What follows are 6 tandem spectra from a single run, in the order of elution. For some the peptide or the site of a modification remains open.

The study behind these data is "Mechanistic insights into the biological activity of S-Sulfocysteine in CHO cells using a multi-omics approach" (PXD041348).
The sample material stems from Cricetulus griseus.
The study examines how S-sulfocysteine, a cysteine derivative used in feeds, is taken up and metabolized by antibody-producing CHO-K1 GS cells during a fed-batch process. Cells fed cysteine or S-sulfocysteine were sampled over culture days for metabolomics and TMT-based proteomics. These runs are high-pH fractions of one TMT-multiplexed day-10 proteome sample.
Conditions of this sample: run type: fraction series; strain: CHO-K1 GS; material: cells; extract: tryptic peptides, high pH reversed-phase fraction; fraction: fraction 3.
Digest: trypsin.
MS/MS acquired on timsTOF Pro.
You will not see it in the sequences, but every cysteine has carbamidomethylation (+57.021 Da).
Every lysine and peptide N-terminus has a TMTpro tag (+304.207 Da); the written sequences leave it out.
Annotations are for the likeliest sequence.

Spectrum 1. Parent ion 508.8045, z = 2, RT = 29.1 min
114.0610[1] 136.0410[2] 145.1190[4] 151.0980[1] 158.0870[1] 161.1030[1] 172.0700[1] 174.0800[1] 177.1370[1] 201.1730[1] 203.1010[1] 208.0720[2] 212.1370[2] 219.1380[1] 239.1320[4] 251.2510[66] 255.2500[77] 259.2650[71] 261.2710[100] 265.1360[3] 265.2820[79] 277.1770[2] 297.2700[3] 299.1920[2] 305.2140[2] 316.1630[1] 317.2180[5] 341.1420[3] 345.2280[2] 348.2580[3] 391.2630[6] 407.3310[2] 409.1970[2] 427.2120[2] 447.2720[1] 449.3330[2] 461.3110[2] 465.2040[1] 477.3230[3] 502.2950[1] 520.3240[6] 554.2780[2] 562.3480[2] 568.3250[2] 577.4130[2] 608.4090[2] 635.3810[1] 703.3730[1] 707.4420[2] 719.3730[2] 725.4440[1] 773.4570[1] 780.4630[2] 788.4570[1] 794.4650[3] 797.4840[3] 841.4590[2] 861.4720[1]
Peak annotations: none made
What it could be: unidentified

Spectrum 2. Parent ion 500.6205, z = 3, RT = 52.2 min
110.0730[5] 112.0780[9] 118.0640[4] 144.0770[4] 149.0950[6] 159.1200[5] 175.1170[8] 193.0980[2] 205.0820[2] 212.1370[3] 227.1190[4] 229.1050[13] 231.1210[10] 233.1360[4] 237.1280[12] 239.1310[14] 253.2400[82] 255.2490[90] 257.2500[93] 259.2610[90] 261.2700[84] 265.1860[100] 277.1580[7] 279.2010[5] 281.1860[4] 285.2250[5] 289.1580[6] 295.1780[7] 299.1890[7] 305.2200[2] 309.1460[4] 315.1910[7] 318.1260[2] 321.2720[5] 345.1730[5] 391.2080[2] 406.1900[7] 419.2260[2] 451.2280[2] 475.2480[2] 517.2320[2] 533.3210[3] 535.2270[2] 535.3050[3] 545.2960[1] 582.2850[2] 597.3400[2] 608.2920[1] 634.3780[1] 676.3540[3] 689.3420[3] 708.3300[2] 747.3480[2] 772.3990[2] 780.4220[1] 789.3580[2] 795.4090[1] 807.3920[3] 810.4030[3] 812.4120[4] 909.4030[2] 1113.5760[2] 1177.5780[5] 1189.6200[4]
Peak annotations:
m/z 175.1170: y1 +R
m/z 406.1900: y3 +AC
m/z 535.2270: y4 +E
m/z 533.3210: b2 +ID
m/z 318.1260: y2-17
What it could be: {"IDKEACR": "tentative"}

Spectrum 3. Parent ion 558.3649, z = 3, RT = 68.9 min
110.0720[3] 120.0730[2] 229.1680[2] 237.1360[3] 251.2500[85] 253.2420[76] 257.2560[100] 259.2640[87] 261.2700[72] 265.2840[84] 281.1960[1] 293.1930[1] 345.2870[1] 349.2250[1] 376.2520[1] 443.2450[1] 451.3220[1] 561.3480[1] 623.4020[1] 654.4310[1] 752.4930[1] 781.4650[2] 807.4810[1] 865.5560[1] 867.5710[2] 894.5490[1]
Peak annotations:
m/z 451.3220: y1 +K
m/z 623.4020: y3 +AT
m/z 376.2520: b1 +A
What it could be: {"AKELATK": "tentative"}

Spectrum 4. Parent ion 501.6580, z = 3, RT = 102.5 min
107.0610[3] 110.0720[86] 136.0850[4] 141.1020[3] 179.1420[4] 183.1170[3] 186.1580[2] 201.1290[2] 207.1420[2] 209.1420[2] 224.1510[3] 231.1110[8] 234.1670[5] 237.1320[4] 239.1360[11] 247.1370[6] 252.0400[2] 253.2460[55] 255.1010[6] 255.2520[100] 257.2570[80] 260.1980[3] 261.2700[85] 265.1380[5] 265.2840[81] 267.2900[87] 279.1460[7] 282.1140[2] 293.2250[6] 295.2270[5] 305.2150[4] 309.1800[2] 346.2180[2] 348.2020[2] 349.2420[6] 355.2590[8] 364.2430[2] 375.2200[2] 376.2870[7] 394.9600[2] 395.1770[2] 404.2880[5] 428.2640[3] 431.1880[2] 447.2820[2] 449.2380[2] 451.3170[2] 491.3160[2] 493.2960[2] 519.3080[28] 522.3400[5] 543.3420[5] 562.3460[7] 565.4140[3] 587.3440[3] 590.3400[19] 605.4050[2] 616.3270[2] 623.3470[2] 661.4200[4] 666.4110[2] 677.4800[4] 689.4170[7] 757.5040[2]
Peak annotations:
m/z 451.3170: y1 +K
m/z 677.4800: y3 +LL
m/z 404.2880: b1 +V
m/z 519.3080: b2 +D
m/z 590.3400: b3 +A
m/z 689.4170: b4 +V
m/z 376.2870: a1
m/z 491.3160: a2
m/z 562.3460: a3
m/z 661.4200: a4
m/z 110.0720: immonium H
m/z 305.2150: tag ion
What it could be: {"VDAVHLLK": "tentative"}

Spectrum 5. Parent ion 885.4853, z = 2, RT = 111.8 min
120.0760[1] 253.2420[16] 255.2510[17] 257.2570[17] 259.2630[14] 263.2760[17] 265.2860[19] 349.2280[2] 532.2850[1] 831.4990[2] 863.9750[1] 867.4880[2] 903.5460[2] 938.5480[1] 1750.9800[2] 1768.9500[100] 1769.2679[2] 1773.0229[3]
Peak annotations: none made
What it could be: unidentified

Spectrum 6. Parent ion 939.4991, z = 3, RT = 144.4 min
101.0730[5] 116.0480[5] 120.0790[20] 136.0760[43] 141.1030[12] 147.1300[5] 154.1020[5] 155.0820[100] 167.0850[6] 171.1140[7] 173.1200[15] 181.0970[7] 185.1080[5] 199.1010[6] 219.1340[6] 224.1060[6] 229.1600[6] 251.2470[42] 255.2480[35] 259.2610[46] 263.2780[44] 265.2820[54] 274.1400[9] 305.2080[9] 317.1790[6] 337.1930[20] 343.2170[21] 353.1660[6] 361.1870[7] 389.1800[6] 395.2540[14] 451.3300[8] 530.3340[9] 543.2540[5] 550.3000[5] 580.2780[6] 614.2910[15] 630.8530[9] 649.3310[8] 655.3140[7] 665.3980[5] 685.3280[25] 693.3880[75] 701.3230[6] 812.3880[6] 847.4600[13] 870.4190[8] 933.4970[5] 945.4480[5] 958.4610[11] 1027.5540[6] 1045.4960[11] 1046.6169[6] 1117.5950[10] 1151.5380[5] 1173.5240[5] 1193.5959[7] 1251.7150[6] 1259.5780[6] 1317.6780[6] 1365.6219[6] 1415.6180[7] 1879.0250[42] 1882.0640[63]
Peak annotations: none made
What it could be: unidentified